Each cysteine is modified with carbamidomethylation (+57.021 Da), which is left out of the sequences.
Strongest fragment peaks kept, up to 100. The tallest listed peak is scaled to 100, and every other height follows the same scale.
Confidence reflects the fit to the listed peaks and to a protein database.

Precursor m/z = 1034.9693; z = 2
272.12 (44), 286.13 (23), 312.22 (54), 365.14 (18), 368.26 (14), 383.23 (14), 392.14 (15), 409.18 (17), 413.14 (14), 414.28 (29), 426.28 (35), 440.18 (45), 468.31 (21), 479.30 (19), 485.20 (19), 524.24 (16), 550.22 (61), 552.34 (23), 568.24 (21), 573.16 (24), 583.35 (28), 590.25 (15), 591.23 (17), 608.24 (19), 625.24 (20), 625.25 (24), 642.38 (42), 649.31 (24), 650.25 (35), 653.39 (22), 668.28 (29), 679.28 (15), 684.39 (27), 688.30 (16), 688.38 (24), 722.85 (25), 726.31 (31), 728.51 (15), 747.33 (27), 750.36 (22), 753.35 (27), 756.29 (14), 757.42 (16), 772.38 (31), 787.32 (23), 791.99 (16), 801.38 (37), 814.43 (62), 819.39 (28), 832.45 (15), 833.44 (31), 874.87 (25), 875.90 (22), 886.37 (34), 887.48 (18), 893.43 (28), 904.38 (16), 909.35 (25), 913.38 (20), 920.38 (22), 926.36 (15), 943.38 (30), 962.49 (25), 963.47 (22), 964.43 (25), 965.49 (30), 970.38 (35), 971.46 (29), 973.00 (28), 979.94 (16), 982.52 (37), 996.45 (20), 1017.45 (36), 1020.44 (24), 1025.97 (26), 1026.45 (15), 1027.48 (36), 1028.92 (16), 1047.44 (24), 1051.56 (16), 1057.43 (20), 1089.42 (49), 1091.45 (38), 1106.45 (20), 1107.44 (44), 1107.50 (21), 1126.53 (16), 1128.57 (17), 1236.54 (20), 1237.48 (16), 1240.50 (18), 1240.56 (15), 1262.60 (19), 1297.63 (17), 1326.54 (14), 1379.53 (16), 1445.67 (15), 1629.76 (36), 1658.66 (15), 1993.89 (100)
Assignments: 312.22 b3+, 440.18 y4+, 550.22 y5-H2O+, 568.24 y5+, 583.35 b6-H2O+, 625.25 y6+, 688.38 b7+, 757.42 b8-H2O+, 814.43 b9-H2O+, 832.45 b9+, 886.37 y8+, 926.36 y9-NH3+, 943.38 y9+, 963.47 b10+, 1025.97 prec-H2O++, 1026.45 prec-NH3++, 1089.42 y10-NH3+, 1106.45 y10+, 1126.53 b11+, 1237.48 y11+, 1297.63 b13+, 1629.76 b16+, 1993.89 b19+
Possible peptides:
* IVVTTSSSGMYGNFGQSNYG 99%
Modified residues: none | Chemical formula: C89H133N23O32S | Theoretical neutral mass: 2067.9208 Da | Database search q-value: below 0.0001 | Taxon: Caulobacter vibrioides | Precursor neutral mass: 2067.924 Da | Peptide ends: one end was not made by the enzyme

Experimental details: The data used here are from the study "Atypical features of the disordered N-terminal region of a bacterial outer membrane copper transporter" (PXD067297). Species of origin: Caulobacter vibrioides NA1000. Experimental condition: strain: NA1000; medium: PYE. Digestion protease: trypsin. Instrument of acquisition: timsTOF Pro.